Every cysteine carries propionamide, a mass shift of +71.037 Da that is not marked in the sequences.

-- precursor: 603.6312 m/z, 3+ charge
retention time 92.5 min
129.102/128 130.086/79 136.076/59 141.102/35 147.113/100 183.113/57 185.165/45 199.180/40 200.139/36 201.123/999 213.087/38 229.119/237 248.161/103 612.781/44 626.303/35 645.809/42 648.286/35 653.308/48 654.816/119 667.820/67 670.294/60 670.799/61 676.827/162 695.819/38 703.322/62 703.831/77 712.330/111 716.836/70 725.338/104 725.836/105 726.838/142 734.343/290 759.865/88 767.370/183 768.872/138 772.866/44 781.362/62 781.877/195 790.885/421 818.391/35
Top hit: DLLDTVLPHLYNETK and a calcium ion in place of two protons (+37.947 Da), position not fixed by the fragments
Probability correct: 0.40
Precursor neutral mass: 1807.872 Da
Labelled peaks: 147.113 = y1 | 248.161 = y2 | 626.303 = y10^2 | 676.827 = y11^2 | 734.343 = y12^2 | 790.885 = y13^2 | 229.119 = b2 | 781.362 = b13^2 | 129.102 = y1-H2O | 130.086 = y1-NH3 | 667.820 = y11-H2O^2 | 725.338 = y12-H2O^2 | 725.836 = y12-NH3^2 | 781.877 = y13-H2O^2 | 201.123 = a2 | 136.076 = imm. Y

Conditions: The sample comes from Homo sapiens. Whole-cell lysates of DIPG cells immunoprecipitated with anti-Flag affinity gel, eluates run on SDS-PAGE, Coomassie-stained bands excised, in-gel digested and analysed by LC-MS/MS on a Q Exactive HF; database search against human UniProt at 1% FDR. The sample: material: anti-Flag immunoprecipitate from whole-cell lysate; extract: Flag affinity pull-down, SDS-PAGE gel bands. enzyme=trypsin. Instrument used: Q Exactive HF. Fragmentation used: HCD.